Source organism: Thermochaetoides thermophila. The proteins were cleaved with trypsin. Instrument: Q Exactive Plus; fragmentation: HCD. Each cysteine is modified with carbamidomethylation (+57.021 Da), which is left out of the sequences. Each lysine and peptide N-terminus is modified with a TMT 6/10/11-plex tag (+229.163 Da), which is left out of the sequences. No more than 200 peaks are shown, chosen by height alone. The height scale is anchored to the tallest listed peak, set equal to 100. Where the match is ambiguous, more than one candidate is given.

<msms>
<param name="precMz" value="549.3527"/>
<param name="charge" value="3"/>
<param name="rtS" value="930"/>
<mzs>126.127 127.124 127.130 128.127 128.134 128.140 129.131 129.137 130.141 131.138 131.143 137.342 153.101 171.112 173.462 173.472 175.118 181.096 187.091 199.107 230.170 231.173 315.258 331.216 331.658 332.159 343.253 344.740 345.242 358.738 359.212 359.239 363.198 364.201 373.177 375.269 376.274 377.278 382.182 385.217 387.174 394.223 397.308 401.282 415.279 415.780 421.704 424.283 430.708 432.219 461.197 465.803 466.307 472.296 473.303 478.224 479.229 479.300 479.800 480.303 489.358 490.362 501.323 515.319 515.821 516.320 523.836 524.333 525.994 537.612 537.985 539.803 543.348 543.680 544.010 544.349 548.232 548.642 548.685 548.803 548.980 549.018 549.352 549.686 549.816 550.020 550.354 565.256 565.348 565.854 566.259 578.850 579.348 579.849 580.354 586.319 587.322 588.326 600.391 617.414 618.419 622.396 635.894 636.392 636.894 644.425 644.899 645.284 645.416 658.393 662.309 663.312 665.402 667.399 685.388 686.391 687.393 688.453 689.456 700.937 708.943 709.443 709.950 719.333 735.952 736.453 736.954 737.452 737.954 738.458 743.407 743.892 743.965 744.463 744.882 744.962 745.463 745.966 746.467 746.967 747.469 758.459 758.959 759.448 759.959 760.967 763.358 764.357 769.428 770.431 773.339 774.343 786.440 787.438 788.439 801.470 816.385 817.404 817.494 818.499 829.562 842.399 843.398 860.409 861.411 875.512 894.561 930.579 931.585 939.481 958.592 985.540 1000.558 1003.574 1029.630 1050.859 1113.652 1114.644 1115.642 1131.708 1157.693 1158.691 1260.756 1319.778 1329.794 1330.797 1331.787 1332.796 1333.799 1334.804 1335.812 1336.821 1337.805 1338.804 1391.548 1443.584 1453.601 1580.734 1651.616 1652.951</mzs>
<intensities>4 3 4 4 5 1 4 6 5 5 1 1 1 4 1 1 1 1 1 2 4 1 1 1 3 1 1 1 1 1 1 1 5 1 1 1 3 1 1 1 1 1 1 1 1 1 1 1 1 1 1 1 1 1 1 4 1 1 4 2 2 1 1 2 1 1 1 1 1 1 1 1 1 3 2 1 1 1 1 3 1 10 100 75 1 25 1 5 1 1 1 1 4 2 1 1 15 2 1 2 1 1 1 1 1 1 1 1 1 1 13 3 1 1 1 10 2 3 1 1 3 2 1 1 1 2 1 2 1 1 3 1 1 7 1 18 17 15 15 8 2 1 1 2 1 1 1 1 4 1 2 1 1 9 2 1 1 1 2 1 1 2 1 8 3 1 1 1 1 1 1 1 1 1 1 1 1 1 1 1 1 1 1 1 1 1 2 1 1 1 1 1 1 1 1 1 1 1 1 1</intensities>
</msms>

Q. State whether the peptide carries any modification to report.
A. No, none.

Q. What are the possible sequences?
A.
  EKLEAQIK - 0.99

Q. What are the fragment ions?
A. 126.127 -> reporter, 127.124 -> reporter, 127.130 -> reporter, 128.127 -> reporter, 128.134 -> reporter, 128.140 -> reporter, 129.131 -> reporter, 129.137 -> reporter, 130.141 -> reporter, 131.138 -> reporter, 131.143 -> reporter, 230.170 -> whole tag, 231.173 -> whole tag iso1, 331.216 -> a(1), 358.738 -> b(2)^2, 359.212 -> b(1), 359.239 -> b(2)^2 iso1, 376.274 -> y(1), 377.278 -> y(1) iso1, 415.279 -> b(3)^2, 415.780 -> b(3)^2 iso1, 479.800 -> b(4)^2, 480.303 -> b(4)^2 iso1, 489.358 -> y(2), 490.362 -> y(2) iso1, 515.319 -> b(5)^2, 515.821 -> b(5)^2 iso1, 516.320 -> b(5)^2 iso2, 543.348 -> precursor-H2O^3, 543.680 -> precursor-NH3^3, 544.010 -> precursor-NH3^3 iso1, 544.349 -> precursor-NH3^3 iso2, 549.352 -> precursor^3, 549.686 -> precursor^3 iso1, 550.020 -> precursor^3 iso2, 550.354 -> precursor^3 iso3, 579.348 -> b(6)^2, 579.849 -> b(6)^2 iso1, 580.354 -> b(6)^2 iso2, 600.391 -> y(3)-NH3, 617.414 -> y(3), 618.419 -> y(3) iso1, 635.894 -> b(7)^2, 636.392 -> b(7)^2 iso1, 636.894 -> b(7)^2 iso2, 644.425 -> y(7)^2, 688.453 -> y(4), 689.456 -> y(4) iso1, 817.494 -> y(5), 818.499 -> y(5) iso1, 930.579 -> y(6), 931.585 -> y(6) iso1, 958.592 -> b(4), 1029.630 -> b(5), 1157.693 -> b(6), 1158.691 -> b(6) iso1
Likely co-fragmented peptide: IEDVTPTPSDSTR (3+, m/z 549.62): 175.118 -> y(1), 363.198 -> y(3), 472.296 -> b(2), 478.224 -> y(4), 565.256 -> y(5), 587.322 -> b(3), 662.309 -> y(6), 686.391 -> b(4), 763.358 -> y(7), 787.438 -> b(5), 860.409 -> y(8), 985.540 -> b(7)